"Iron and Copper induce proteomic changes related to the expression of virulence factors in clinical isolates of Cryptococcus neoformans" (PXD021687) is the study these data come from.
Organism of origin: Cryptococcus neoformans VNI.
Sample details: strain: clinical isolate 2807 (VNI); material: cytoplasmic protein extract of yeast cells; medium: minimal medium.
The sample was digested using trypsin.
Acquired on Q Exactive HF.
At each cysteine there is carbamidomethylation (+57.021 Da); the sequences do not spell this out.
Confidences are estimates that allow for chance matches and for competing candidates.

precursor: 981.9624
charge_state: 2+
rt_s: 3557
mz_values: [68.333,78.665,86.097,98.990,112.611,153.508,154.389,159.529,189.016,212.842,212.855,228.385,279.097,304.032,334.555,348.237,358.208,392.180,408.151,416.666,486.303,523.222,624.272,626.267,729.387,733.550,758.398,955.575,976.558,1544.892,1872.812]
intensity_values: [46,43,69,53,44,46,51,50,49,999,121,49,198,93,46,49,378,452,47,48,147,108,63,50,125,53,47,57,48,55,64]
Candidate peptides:
  DYLMTQVGNPDGADKPNK (90%)
Molecular formula: C83H131N23O30S
Monoisotopic mass: 1961.9153 Da
Error: -2.6 ppm
Intensity explained: 41%
Bonds covered: 7 of 17
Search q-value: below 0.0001
From protein: Fructose-bisphosphate aldolase (CNAG_06770, J9VI18)
Location: 309-326
Protein's organism: Cryptococcus neoformans
Measured neutral mass: 1961.910 Da
Residues the ladder does not order: D1-Y2, Q6-D11, G12-D14, P16-K18
Peak assignments:
86.10 L/I immonium
279.10 b2
358.21 y3
392.18 b3
486.30 y4
523.22 b4
624.27 b5
729.39 y7